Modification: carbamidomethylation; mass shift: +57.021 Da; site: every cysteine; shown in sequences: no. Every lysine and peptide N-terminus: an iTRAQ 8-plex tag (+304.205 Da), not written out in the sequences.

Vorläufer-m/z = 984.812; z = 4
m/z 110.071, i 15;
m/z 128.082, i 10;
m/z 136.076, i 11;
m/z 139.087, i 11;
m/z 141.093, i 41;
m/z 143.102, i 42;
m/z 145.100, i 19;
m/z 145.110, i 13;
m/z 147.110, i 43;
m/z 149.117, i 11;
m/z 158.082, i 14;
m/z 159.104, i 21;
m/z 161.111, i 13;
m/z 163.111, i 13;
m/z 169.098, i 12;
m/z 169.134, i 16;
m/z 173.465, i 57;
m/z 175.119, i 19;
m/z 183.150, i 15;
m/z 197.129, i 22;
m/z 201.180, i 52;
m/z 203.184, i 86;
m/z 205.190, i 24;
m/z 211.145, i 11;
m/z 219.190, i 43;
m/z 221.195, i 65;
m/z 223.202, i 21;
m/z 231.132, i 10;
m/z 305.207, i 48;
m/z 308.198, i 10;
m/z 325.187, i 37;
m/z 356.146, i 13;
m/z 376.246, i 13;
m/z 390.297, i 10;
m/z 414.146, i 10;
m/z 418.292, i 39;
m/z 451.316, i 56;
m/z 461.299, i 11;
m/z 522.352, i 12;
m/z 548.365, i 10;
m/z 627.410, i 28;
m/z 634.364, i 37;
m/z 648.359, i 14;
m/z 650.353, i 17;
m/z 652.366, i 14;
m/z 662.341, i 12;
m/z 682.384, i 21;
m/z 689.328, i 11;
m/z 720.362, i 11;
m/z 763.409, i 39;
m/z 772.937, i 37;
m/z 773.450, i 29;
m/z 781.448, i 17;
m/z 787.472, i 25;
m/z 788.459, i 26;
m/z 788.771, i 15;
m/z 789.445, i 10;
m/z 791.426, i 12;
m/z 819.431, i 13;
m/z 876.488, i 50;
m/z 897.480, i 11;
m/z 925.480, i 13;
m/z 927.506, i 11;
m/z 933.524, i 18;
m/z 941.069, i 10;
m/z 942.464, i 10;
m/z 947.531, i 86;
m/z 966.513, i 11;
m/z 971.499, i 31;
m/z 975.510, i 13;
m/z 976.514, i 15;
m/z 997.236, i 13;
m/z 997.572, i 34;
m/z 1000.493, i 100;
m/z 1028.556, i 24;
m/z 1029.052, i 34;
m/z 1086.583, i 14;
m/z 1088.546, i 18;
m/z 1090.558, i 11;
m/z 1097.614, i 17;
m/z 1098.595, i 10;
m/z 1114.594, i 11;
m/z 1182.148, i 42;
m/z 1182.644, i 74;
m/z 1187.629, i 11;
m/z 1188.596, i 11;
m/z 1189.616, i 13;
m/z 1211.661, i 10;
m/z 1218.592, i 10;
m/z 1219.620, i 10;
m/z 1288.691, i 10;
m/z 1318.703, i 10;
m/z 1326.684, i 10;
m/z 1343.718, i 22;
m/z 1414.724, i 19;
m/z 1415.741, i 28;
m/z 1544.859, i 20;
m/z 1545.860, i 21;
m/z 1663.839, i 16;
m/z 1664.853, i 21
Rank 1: LTDELAPPKPPLPEGEVPPPRPPPPEEK
P(correct): 90%
Calculated monoisotopic mass: 3935.2176 Da
Matched intensity: 34%
Cleavages seen: 10 of 27
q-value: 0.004
Order not shown by the fragments: T2-D3, P7-K9, P10-L12, P13-V17, P18-R21, P22-E27
Annotation:
mz,ion
947.531,b6
1182.644,y19^2 M+1
451.316,y1
876.488,b5
1182.148,y19^2
418.292,b1
763.409,b4
634.364,b3
772.937,y11^2
1029.052,y16^2 M+1
997.572,y22^3 M+1
971.499,y15-17^2
627.410,internal-PPK
788.459,y4-18
787.472,b9^2
1028.556,y16^2
1545.860,y11 M+1
1544.859,y11
1097.614,y7
356.146,internal-PEE
997.236,y22^3
308.198,internal-PPL
941.069,b12^2
390.297,a1
789.445,y4-17

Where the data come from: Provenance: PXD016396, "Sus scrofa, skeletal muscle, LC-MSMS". Sample from Sus scrofa domesticus. Recorded for this sample: run type: fraction series; strain: Duroc x Landrace x Large White crossbred; material: longissimus dorsi skeletal muscle; multiplexed diets: control (1.31% lysine), lysine deficiency (0.83% lysine), lysine rescue, pooled reference; fraction: 12. Protease used: trypsin. Recorded with HCD fragmentation (instrument: Orbitrap Fusion).